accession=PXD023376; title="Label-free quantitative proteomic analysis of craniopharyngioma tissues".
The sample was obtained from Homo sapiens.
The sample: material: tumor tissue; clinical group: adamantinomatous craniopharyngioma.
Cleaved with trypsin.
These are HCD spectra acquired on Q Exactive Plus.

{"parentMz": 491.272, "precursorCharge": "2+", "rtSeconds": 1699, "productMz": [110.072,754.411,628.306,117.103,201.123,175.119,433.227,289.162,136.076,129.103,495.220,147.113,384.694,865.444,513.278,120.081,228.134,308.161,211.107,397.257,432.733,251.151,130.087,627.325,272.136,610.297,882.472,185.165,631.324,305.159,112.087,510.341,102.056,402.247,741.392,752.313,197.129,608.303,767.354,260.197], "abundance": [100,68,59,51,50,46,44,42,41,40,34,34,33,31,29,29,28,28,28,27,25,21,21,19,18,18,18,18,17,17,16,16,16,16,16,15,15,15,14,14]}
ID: VQDELHLK
Confidence: 99%
PTMs: none; Theoretical neutral mass: 980.5291 Da; Matched intensity: 46%; Bond coverage: 6 of 7; Protein's organism: Homo sapiens; Order not fixed by the main ion series: D3-E4
Fragment ions: {"147.113": "y1", "260.197": "y2", "397.257": "y3", "510.341": "y4", "754.411": "y6", "882.472": "y7", "228.134": "b2", "129.103": "y1-H2O", "130.087": "y1-NH3", "865.444": "y7-NH3", "432.733": "y7-H2O++", "433.227": "y7-NH3++", "211.107": "b2-NH3", "495.220": "int DELH", "102.056": "Imm-E", "110.072": "Imm-H"}